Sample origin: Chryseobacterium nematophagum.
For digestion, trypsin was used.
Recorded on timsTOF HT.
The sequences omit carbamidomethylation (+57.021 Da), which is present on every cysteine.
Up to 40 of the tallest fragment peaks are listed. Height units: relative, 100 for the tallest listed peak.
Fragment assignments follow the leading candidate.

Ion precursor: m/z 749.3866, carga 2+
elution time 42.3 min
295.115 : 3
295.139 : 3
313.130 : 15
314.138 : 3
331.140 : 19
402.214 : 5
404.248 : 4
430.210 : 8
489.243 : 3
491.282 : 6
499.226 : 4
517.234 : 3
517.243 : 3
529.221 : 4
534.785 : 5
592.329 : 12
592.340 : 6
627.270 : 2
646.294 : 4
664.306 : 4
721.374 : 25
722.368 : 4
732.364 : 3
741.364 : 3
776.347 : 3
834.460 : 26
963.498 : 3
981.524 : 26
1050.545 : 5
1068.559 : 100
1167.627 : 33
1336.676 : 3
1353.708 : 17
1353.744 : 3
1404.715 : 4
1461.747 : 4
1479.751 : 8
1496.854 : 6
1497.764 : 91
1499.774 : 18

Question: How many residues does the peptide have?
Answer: Its length is 13 residues.

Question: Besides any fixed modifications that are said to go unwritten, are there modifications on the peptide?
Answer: None.

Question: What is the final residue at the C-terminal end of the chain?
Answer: K, that is, lysine.

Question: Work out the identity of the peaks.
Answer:
404.248 y3
491.282 y4
592.329 y5
721.374 y6
834.460 y7
981.524 y8
1068.559 y9
534.785 y9(2+)
1167.627 y10
1353.708 y11
331.140 b3
430.210 b4
517.243 b5
664.306 b6
1050.545 y9-18
1336.676 y11-17
313.130 b3-18
499.226 b5-18
646.294 b6-18
402.214 a4
489.243 a5
1497.764 parent

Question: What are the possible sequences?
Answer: {"GSWVSFLETSEKK": 0.99}

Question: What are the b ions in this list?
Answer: b3, b4, b5 and b6.